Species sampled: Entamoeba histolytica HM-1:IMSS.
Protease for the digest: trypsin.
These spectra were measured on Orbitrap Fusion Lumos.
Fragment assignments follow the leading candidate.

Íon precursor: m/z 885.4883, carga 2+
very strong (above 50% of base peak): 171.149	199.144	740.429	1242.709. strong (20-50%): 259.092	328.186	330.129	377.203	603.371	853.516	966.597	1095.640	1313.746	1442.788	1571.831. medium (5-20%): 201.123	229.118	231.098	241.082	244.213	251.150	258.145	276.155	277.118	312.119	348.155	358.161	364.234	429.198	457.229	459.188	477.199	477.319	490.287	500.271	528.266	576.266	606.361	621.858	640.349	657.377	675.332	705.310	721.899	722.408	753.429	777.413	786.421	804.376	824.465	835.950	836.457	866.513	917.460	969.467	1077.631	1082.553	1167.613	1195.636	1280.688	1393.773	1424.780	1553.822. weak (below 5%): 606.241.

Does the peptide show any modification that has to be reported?
Nope.

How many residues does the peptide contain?
Residues: 15.

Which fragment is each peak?
276.155,y2+
377.203,y3+
490.287,y4+
603.371,y5+
740.429,y6+
853.516,y7+
966.597,y8+
1095.640,y9+
1242.709,y10+
621.858,y10++
1313.746,y11+
657.377,y11++
1442.788,y12+
721.899,y12++
1571.831,y13+
786.421,y13++
835.950,y14++
199.144,b2+
328.186,b3+
457.229,b4+
528.266,b5+
675.332,b6+
804.376,b7+
917.460,b8+
1167.613,b10+
1280.688,b11+
1393.773,b12+
258.145,y2-H2O+
1077.631,y9-H2O+
1424.780,y12-H2O+
1553.822,y13-H2O+
777.413,y13-H2O++
171.149,a2+
500.271,a5+
201.123,int. VE-CO
229.118,int. VE
231.098,int. TE
241.082,int. EE-H2O
251.150,int. IH
259.092,int. EE
277.118,int. FE
312.119,int. EEA-H2O
330.129,int. EEA
348.155,int. EAF
358.161,int. VEE
364.234,int. IIH
429.198,int. VEEA
477.199,int. EEAF
477.319,int. IIHL
836.457,y14++ 13C

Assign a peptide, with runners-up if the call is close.
VVEEAFEIIHLLTEK
ID confidence: 0.99

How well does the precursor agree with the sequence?
Using the theoretical m/z of 885.4878, one obtains an error of +0.5 ppm.

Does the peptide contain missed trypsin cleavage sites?
Missed sites: 0.

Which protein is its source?
Small ribosomal subunit protein uS7 (EHI_126110, C4LVZ6), residues 93 to 107.